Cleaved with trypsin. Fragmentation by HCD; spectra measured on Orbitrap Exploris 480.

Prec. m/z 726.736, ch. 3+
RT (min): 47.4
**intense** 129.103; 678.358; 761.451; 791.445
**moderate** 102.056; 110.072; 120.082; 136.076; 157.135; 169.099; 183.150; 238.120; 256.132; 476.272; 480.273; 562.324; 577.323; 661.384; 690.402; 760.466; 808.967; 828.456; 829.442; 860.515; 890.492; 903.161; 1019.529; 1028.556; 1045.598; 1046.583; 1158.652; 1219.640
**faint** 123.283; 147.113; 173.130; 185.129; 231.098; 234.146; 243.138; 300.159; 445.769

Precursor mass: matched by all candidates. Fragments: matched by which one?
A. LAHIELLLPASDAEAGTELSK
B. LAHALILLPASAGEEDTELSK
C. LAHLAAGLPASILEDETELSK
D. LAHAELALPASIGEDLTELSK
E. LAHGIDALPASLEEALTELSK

The answer is E. The b and y ion matches total 5 for A, 5 for B, 5 for C, 6 for D and 14 for E.

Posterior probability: 99%
Peaks accounted for: y(1) 147.11, y(2) 234.15, y(4) 476.27, y(5) 577.32, y(6) 690.40, y(7) 761.45, y(8) 890.49, y(9) 1019.53, y(11) 1219.64, b(2) 185.13, b(7) 678.36, b(8) 791.45, b(10)++ 480.27, b(11) 1046.58, y(1)-H2O 129.10, b(11)-H2O 1028.56, a(2) 157.14, internal-PA 169.10, internal-TE 231.10, internal-PAS-H2O 238.12, internal-PAS 256.13, internal-IDA 300.16, imm. E 102.06, imm. H 110.07